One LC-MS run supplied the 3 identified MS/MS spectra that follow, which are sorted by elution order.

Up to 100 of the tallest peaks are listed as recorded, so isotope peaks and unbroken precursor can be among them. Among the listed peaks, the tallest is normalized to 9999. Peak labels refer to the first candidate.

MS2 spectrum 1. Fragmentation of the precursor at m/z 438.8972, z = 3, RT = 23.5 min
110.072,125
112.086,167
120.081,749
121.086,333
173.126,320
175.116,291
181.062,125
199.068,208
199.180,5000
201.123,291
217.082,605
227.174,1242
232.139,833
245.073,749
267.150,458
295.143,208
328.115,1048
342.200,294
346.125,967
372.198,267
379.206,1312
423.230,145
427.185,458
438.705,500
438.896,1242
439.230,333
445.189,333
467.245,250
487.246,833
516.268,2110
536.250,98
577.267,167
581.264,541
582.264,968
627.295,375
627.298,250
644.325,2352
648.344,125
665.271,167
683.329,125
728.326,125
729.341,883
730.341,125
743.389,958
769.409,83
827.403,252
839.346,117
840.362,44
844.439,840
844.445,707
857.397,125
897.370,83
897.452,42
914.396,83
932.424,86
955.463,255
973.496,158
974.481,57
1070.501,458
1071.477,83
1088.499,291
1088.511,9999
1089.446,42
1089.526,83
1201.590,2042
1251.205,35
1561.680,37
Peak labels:
imm H 110.072
imm R-NH3 112.086
imm F 120.081
int TV-CO 173.126
y1 175.116
a2 199.180
int TV 201.123
b2 227.174
y2 232.139
int DET-H2O 328.115
b3 342.200
int DET 346.125
y6++ 372.198
y3 379.206
parent+++ 438.896
parent+++ 13C 439.230
int DETV 445.189
y8++ 487.246
y4 516.268
y9-NH3++ 536.250
y5-NH3 627.298
y5 644.325
y6 743.389
y7-NH3 827.403
y7 844.445
y8-H2O 955.463
y8 973.496
y9-H2O 1070.501
y9-NH3 1071.477
y9 1088.511
y10 1201.590
Putative peptide: LIDETVQHFGR (prob. 99%)
Chemical formula: C58H91N17O18
Share of listed intensity explained: 78%
Bonds covered: 10 of 10

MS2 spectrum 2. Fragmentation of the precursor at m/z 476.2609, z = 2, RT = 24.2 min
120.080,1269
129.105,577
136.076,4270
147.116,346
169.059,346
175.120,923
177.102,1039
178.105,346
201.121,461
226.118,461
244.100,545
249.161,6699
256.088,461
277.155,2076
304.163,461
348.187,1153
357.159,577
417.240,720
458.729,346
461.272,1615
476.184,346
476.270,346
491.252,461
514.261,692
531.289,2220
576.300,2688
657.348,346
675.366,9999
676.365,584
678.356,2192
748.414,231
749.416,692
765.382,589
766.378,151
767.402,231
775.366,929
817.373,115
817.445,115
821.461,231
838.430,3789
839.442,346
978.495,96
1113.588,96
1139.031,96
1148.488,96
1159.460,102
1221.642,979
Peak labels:
imm Y 136.076
y1 147.116
int LS 201.121
a2 249.161
b2 277.155
y3 348.187
y4 461.272
b4 491.252
y5 576.300
y6-H2O 657.348
y6 675.366
y6 13C 676.365
y7 838.430
Putative peptide: LYVDLSNK (prob. 99%)
Chemical formula: C43H70N10O14
Share of listed intensity explained: 65%
Bonds covered: 6 of 7

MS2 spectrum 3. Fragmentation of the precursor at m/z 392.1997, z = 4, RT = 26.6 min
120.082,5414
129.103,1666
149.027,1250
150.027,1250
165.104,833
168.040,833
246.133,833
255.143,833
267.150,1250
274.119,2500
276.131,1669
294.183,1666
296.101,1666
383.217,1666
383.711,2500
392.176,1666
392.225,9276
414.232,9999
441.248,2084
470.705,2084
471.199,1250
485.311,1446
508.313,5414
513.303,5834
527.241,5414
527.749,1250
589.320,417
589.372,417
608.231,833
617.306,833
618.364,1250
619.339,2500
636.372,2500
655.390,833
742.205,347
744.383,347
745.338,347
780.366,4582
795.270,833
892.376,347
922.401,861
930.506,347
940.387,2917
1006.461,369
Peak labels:
imm F 120.082
y1-H2O 129.103
int LC[Carbamidomethyl] 274.119
b4 414.232
y7++ 470.705
int FHAD 471.199
b5 513.303
y8++ 527.241
int C[Carbamidomethyl]YFH 608.231
y5 617.306
y6 780.366
y7-H2O 922.401
y7 940.387
Putative peptide: KGDIVLC[Carbamidomethyl]YFHADK (prob. 90%)
Chemical formula: C71H108N18O20S
Share of listed intensity explained: 48%
Bonds covered: 5 of 12

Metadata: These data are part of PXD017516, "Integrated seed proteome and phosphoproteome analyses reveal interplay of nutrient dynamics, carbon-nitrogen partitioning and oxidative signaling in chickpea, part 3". The specimen is from Cicer arietinum. Phosphoproteome study of chickpea seeds across three sequential developmental phases (nutrient synthesis, accumulation and utilization), spanning the photoheterotrophic developing seed to mature and germinating seeds. TiO2-enriched phosphopeptides from each phase were analysed in triplicate. Conditions of this sample: material: seed; extract: TiO2 phosphopeptide enrichment. Cleaved with trypsin. Instrument for these spectra: TripleTOF 6600.